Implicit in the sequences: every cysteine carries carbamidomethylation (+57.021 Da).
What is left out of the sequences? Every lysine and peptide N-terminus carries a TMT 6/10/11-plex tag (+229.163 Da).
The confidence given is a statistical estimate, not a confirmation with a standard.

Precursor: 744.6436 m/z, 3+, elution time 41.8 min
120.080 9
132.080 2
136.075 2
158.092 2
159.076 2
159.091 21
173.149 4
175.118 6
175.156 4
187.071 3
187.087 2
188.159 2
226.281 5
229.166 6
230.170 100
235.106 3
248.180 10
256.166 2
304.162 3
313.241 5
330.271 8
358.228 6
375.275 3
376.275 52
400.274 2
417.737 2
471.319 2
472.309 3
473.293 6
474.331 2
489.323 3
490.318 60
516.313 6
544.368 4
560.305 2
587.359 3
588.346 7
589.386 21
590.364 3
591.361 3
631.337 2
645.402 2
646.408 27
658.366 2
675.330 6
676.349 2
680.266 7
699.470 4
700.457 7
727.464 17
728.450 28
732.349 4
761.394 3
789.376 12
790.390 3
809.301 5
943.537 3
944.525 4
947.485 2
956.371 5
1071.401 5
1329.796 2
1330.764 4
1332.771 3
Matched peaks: y1 +R 175.118, y2 +E 304.162, y5 +SCE 680.266, y6 +E 809.301, y7 +F 956.371, y8 +D 1071.401, b1 +Q 358.228, b3 +MA 560.305, b4 +D 675.330, b5 +G 732.349, b6 +G 789.376, y1-NH3 158.092, imm. F 120.080, imm. W 159.091, tag ion 230.170
ID: QMADGGWGEDFESCEER (confidence 99%)
Precursor mass error: -0.4 ppm
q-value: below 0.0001
Source protein: Lanosterol synthase (LSS, P48449)
Location: 623-639
Protein's organism: Homo sapiens
Stretches of unproven order: M2-A3, W7-E9, S13-E15

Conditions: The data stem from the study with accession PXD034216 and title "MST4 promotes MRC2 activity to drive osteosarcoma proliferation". Species of origin: Homo sapiens. Sample details: strain: SaOS-2; material: osteosarcoma cells; tmt mix: MST4 overexpression and empty vector control, three replicates each. Enzymatic digestion was performed using trypsin. Note that the data were acquired on Orbitrap Fusion with HCD fragmentation.